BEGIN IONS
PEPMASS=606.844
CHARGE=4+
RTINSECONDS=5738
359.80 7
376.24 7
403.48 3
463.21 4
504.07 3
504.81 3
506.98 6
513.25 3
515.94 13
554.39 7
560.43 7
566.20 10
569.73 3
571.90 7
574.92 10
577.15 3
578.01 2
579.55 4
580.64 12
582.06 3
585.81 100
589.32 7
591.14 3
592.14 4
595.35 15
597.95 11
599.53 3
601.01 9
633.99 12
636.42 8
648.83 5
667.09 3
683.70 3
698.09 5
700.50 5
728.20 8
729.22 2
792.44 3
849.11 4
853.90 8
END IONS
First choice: [TMT6plex]-SNSPLPSIQLQPQSPSASK[TMT6plex]
Posterior probability: 99%
Molecular formula: C100[13C]8H180N26[15N]2O34; Theoretical neutral mass: 2423.3426 Da; Backbone bonds with an ion: 7 of 18; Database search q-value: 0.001
Peak identities:
mz,ion
376.24,y1
463.21,y2
515.94,y8 2+
633.99,b10 2+
636.42,y10 2+
728.20,b5
729.22,b5 iso1
849.11,y14 2+
853.90,b14 2+

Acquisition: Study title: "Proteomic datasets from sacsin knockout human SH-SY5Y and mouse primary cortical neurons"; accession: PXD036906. Biological source: Mus musculus. Digestion was done with trypsin. Fragmentation by CID. Expect fragment mass errors of up to 0.5 m/z.